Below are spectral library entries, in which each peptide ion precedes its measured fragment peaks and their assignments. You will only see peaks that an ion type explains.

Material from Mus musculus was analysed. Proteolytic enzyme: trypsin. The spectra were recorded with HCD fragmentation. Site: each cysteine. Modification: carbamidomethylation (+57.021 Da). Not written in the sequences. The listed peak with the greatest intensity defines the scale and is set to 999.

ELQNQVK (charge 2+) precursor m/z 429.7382
101.07 734 imm(Q)
102.06 164 a1
129.10 431 y1-H2O
130.09 539 y1-NH3
147.11 752 y1
215.14 999 a2
225.12 428 b2-H2O
242.15 118 internal-LQ
243.11 743 internal-QN
246.18 490 y2
342.18 194 internal-NQV
353.18 256 b3-H2O
356.23 155 y3-H2O
357.21 361 y3-NH3
371.17 207 internal-QNQ
374.24 130 y3
471.26 239 y4-NH3
488.28 559 y4
599.31 682 y5-NH3
616.34 315 y5
Est. probability: 99%

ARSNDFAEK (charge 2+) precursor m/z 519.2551
102.06 180 imm(E)
120.08 395 imm(F)
129.10 639 y1-H2O
130.09 492 y1-NH3
147.11 599 y1
211.12 135 b2-NH3
228.15 63 b2
258.15 325 y2-H2O
272.63 46 b5^2
276.16 119 y2
317.11 40 internal-SND
347.19 57 y3
429.22 57 b4
494.26 86 y4
527.22 39 b5-NH3
544.25 999 b5
663.32 38 a6
691.32 335 b6
734.36 314 a7
762.35 309 b7
863.40 268 a8
891.40 176 b8
Est. probability: 99%

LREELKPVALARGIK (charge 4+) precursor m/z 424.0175
129.10 999 y1-H2O
130.09 134 y1-NH3
147.11 97 y1
169.13 567 internal-PV-CO
197.13 199 internal-PV
253.17 125 b2-NH3
268.17 85 internal-PVA
270.19 58 b2
308.87 122 y9^3
364.74 107 y7^2
371.24 34 a3
382.21 40 b3-NH3
399.23 59 b3
414.28 82 y8^2
462.80 181 y9^2
500.28 194 a4
511.25 42 b4-NH3
527.33 30 y14^3
528.28 558 b4
544.36 108 y5
613.37 190 a5
641.36 252 b5
657.44 129 y6
711.45 39 y7-NH3
728.48 484 y7
769.46 194 b6
827.55 154 y8
Est. probability: 99%

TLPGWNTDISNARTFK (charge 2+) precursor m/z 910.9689
127.09 63 internal-PG-CO
129.10 96 y1-H2O
130.09 75 y1-NH3
147.11 126 y1
155.08 310 internal-PG
159.09 999 imm(W)
187.14 716 a2
215.14 151 b2
244.11 145 internal-GW
294.18 59 y2
301.13 71 internal-WN
341.16 325 internal-PGW
395.23 64 y3
455.20 199 internal-PGWN
551.33 62 y4
622.37 94 y5
671.28 195 internal-PGWNTD
736.41 104 y6
755.38 100 y13^2
794.89 84 y14-H2O^2
795.39 184 y14-NH3^2
803.90 513 y14^2
823.44 539 y7
936.53 526 y8
1051.55 272 y9
1152.60 243 y10
1249.62 82 y11-NH3
1266.65 269 y11
1509.75 94 y13
1606.80 119 y14
Est. probability: 99%

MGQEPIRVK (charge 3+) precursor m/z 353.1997
101.07 56 imm(Q)
102.06 47 imm(E)
104.05 681 imm(M)
129.10 158 y1-H2O
130.09 117 y1-NH3
147.11 119 y1
158.09 51 internal-GQ-CO
186.09 490 internal-GQ
306.71 186 y5^2
315.13 50 internal-GQE
362.23 106 y6-H2O^2
367.24 119 internal-PIR
385.26 97 y3-NH3
402.28 179 y3
426.75 65 y7-NH3^2
515.37 144 y4
595.39 101 y5-NH3
612.42 999 y5
723.45 109 y6-H2O
741.46 269 y6
Est. probability: 99%